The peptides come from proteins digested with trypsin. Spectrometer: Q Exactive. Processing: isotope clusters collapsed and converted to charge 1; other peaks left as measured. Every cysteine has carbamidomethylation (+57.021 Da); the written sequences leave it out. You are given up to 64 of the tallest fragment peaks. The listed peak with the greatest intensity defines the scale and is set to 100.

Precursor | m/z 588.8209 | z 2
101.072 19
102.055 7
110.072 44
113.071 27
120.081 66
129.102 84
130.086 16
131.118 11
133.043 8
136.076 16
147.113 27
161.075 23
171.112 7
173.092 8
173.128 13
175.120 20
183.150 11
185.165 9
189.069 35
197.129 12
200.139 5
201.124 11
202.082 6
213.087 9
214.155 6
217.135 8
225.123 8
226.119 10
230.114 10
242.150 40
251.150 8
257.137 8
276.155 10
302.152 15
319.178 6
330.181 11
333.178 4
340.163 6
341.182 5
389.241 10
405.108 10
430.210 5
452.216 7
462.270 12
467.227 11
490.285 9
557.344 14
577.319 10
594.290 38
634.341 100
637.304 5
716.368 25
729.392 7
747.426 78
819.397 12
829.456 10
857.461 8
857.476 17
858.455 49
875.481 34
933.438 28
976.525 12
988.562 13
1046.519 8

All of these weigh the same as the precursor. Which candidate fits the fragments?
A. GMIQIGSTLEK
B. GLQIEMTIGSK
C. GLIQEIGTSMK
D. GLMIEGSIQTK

A
A count of matched b and y ions gives 12 for A, 2 for B, 2 for C and 4 for D.

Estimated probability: 99%
Ion assignments:
m/z 147.113: y1
m/z 276.155: y2
m/z 389.241: y3
m/z 490.285: y4
m/z 577.319: y5
m/z 634.341: y6
m/z 747.426: y7
m/z 875.481: y8
m/z 988.562: y9
m/z 189.069: b2
m/z 302.152: b3
m/z 430.210: b4
m/z 129.102: y1-H2O
m/z 130.086: y1-NH3
m/z 857.476: y8-H2O
m/z 858.455: y8-NH3
m/z 161.075: a2
m/z 101.072: imm Q
m/z 102.055: imm E